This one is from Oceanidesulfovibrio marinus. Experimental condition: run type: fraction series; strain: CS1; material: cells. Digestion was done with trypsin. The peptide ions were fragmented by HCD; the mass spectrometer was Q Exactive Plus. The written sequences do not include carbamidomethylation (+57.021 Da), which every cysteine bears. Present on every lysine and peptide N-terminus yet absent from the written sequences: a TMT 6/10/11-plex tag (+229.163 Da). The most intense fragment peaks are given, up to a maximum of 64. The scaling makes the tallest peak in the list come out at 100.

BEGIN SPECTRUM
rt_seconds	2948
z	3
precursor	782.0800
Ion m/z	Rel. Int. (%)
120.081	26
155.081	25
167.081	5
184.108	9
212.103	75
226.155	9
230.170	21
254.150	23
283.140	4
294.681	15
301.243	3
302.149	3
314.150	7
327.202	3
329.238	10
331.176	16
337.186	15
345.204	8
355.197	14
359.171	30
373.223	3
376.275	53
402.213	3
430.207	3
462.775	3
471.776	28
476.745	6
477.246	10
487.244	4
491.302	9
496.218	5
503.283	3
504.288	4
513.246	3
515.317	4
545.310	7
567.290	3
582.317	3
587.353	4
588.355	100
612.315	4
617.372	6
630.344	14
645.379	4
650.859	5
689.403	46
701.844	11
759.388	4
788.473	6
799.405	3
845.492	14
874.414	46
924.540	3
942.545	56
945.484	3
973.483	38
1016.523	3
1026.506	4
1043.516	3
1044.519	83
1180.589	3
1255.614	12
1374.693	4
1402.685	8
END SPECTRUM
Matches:
1) VWDEDVAPNFPGVTPDK: 99%
Theoretical neutral mass: 2343.2153 Da
Error: +1.2 ppm
Cleavages seen: 15 of 16
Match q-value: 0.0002
Fragment assignments:
y1	376.275
y2	491.302
y3	588.355
y3^2	294.681
y4	689.403
y4^2	345.204
y5	788.473
y6	845.492
y7	942.545
y7^2	471.776
y8^2	545.310
y10^2	650.859
b1	329.238
b2	515.317
b3	630.344
b4	759.388
b5	874.414
b6	973.483
b7	1044.519
b9	1255.614
b10	1402.685
y7-18	924.540
y7-18^2	462.775
b7-18	1026.506
a1	301.243
a6	945.484
a7	1016.523
a10	1374.693
internal PG	155.081
internal PN-28	184.108
internal PN	212.103
internal PGV	254.150
internal APN	283.140
internal FPG	302.149
internal PGVT	355.197
internal PNF	359.171
internal APNF	430.207
internal PNFPG	513.246
internal PNFPGV	612.315
imm. F	120.081
cleaved tag	230.170